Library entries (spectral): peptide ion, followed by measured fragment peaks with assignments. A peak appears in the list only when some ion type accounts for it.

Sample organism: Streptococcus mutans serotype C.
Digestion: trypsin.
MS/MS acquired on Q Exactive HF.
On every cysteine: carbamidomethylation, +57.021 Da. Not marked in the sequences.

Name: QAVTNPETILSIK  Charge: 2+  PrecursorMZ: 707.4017
129.102 7 y1-18
130.086 9 y1-17
147.113 15 y1
172.108 26 a2
182.092 27 b2-18
183.077 8 b2-17
200.103 38 b2
201.123 8 int VT
216.098 11 int TN
227.103 6 int PE
260.196 7 y2
281.160 13 b3-18
282.144 20 b3-17
299.171 33 b3
310.139 8 int PET-18
328.149 10 int PET
347.228 21 y3
383.192 12 b4-17
441.235 8 int PETI
450.773 14 y8^2+
460.312 22 y4
496.251 10 b5-18
554.317 8 int PETIL
573.396 8 y5
641.350 7 int PETILS
674.443 15 y6
698.394 24 precursor-18^2+
803.490 7 y7
900.539 100 y8
936.478 7 b9-18
1014.581 21 y9
1115.629 39 y10
1214.697 20 y11
Posterior probability: 99%

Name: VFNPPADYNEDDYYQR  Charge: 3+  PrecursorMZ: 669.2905
175.119 35 y1
219.149 68 a2
247.144 39 b2
262.118 17 int FN
266.150 19 int PPA
278.113 8 int YN
284.124 24 int PAD
286.150 17 y2-17
292.129 9 int YQ
303.177 30 y2
361.186 18 b3
381.176 80 int PPAD
449.215 11 y3-17
466.240 68 y3
544.243 11 int PPADY
629.303 100 y4
658.282 18 int PPADYN
741.353 8 b7
744.331 80 y5
774.816 8 y12^2+
814.831 9 y13-17^2+
823.340 21 y13^2+
859.357 89 y6
904.419 9 b8
970.389 19 y7-18
988.399 49 y7
1085.419 16 y8-17
1102.443 29 y8
1265.503 15 y9
1380.522 10 y10
1451.564 9 y11
1548.624 15 y12
Posterior probability: 99%

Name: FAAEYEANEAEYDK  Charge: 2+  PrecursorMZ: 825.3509
120.081 86 imm F
136.076 14 imm Y
191.117 58 a2
201.087 10 int AE
219.113 100 b2
272.124 11 int AAE
290.150 36 b3
293.112 12 int EY
425.203 16 y3
554.254 26 y4
625.281 11 y5
754.327 11 y6
868.374 13 y7
939.399 50 y8
1068.438 40 y9
1231.493 37 y10
Posterior probability: 99%